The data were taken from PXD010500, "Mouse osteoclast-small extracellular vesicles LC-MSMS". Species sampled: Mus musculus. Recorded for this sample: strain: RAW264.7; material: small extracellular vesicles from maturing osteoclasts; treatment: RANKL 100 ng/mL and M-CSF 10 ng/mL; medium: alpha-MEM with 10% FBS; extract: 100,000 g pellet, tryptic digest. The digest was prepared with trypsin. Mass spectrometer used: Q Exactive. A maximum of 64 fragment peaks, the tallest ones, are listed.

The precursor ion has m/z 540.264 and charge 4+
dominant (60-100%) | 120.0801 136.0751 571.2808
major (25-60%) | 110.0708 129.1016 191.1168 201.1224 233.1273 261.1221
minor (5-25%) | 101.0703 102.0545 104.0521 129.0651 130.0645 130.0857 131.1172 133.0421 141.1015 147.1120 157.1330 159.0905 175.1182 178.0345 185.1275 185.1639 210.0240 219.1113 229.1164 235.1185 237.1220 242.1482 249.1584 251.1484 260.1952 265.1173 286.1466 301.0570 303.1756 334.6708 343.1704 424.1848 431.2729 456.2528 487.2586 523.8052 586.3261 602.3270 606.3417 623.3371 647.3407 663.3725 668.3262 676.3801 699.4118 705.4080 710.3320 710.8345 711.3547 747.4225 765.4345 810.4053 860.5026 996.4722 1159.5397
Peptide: REGIDPAPYYWYTDQRK [0.99]
Modified residues: none
Theoretical neutral mass: 2157.0280 Da
Explained intensity: 40%
Bond coverage: 12 of 16
Protein match: Asparagine--tRNA ligase, cytoplasmic (Nars1, Q8BP47)
Order not shown by the fragments: R1-E2, P8-Y9, T13-D14, Q15-R16
Peak labels:
147.1120 y1 +K
431.2729 y3 +QR
647.3407 y5 +TD
810.4053 y6 +Y
996.4722 y7 +W
1159.5397 y8 +Y
710.3320 y10(2+) +PY
286.1466 b2 +RE
343.1704 b3 +G
456.2528 b4 +I
571.2808 b5 +D
668.3262 b6 +P
334.6708 b6(2+)
129.1016 y1-H2O
130.0857 y1-NH3
424.1848 PYY internal
101.0703 imm Q
102.0545 imm E
136.0751 imm Y
159.0905 imm W
710.8345 y10(2+) M+1